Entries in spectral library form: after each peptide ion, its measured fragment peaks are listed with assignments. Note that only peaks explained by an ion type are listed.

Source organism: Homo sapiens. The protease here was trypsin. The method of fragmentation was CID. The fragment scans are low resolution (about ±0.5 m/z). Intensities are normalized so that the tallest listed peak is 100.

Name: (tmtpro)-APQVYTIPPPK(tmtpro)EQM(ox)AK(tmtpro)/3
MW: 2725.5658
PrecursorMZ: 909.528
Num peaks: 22
376.29 13 b1
601.36 9 b3
602.36 2 b3 isotope
700.45 11 b4
701.45 4 b4 isotope
728.46 4 y7++
776.94 4 y8++
825.46 100 y9++
863.54 6 b5
864.52 3 b5 isotope
882.01 4 y10++
946.50 8 b6-H2O
964.53 9 b6
1014.09 4 y12++
1049.62 3 a7
1059.65 24 b7-H2O
1077.63 29 b7
1078.62 23 b7 isotope
1176.65 14 y15++
1552.88 4 y8
1553.87 3 y8 isotope
1649.92 12 y9
Certainty: 99%

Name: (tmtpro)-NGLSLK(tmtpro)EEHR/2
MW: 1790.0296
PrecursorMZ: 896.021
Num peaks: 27
312.15 47 y2
419.34 22 b1
441.25 23 y3
476.35 19 b2
561.39 16 a3
570.30 18 y4
589.42 31 b3
676.48 23 b4
686.96 14 y9++
740.46 15 b8++
789.52 20 b5
809.05 28 b9++
887.04 30 prec-H2O++
1002.61 36 y5
1115.65 26 y6
1202.68 66 y7
1203.70 27 y7 isotope
1221.83 22 b6
1315.80 14 y8
1350.89 44 b7
1351.84 20 b7 isotope
1372.82 30 y9
1373.80 24 y9 isotope
1479.88 100 b8
1480.84 54 b8 isotope
1616.90 61 b9
1617.90 59 b9 isotope
Certainty: 99%